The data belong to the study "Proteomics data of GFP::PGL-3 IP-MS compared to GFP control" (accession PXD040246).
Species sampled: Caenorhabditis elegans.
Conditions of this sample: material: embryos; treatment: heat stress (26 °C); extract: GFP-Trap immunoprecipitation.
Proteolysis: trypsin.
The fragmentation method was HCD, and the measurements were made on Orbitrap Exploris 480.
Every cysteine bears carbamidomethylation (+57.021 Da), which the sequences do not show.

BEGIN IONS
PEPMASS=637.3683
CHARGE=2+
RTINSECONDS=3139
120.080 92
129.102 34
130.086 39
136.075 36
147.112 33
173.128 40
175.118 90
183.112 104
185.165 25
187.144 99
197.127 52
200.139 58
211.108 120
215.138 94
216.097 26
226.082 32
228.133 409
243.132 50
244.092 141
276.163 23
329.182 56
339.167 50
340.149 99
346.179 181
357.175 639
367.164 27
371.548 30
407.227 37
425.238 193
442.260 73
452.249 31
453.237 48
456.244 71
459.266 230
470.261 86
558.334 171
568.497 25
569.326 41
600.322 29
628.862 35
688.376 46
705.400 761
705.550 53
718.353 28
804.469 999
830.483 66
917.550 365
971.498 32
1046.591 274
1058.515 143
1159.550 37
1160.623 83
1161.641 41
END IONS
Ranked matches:
* LNEIVFVLGNR (confident, 99%)
Modifications: none
Molecular formula: C58H96N16O16
Calculated mass: 1272.7190 Da
Backbone bonds with an ion: 8 of 10
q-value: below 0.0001
Protein: Centromere/kinetochore protein zw10 homolog (czw-1, Q19642)
Organism: Caenorhabditis elegans
Peak annotations:
ion	m/z
imm. F	120.080
y1	175.118
a2	200.139
b2-NH3	211.108
internal-EI-CO	215.138
internal-NE-CO	216.097
internal-NE-H2O	226.082
b2	228.133
internal-EI	243.132
internal-NE	244.092
a3	329.182
b3-H2O	339.167
b3-NH3	340.149
y3	346.179
b3	357.175
b4-H2O	452.249
b4-NH3	453.237
internal-NEIV	456.244
y4	459.266
b4	470.261
y5	558.334
b5	569.326
y6-NH3	688.376
y6	705.400
y7	804.469
y8	917.550
y9	1046.591